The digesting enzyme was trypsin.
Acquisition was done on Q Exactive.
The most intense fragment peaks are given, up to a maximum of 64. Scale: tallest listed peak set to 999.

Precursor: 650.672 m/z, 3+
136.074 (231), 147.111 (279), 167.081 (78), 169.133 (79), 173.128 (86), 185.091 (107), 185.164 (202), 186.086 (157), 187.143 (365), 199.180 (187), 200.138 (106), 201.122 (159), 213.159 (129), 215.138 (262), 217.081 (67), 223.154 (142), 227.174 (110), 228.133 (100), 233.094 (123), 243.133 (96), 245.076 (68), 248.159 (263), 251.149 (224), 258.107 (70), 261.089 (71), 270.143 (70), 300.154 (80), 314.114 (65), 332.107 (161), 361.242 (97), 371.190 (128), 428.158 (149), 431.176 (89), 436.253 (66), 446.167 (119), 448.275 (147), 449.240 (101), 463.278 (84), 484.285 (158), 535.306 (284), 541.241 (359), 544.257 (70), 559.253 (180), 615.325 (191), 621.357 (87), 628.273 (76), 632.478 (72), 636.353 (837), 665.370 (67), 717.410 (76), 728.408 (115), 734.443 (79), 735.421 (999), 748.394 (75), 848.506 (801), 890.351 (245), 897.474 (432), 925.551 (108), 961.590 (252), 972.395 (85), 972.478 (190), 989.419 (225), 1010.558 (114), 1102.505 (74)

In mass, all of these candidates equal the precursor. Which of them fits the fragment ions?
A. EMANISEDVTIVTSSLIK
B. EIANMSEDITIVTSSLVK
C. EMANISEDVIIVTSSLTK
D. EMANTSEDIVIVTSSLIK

EMANISEDVIIVTSSLTK, listed as C.

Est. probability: 99%
What each peak is: 147.11 -> y1, 173.13 -> int IS-CO, 185.16 -> int VI-CO, 186.09 -> int AN, 187.14 -> int LT-CO, 199.18 -> int II-CO, 200.14 -> int NI-CO, 201.12 -> int IS, 213.16 -> int VI, 215.14 -> int LT, 217.08 -> int SE, 227.17 -> int II, 228.13 -> int NI, 233.09 -> a2, 245.08 -> int ED, 248.16 -> y2, 261.09 -> b2, 314.11 -> b3-H2O, 332.11 -> int SED, 361.24 -> y3, 428.16 -> b4-H2O, 431.18 -> int SEDV, 446.17 -> b4, 448.28 -> y4, 535.31 -> y5, 541.24 -> b5-H2O, 559.25 -> b5, 628.27 -> b6-H2O, 636.35 -> y6, 717.41 -> y7-H2O, 735.42 -> y7, 848.51 -> y8, 890.35 -> b8, 961.59 -> y9, 972.40 -> b9-NH3, 989.42 -> b9, 1102.51 -> b10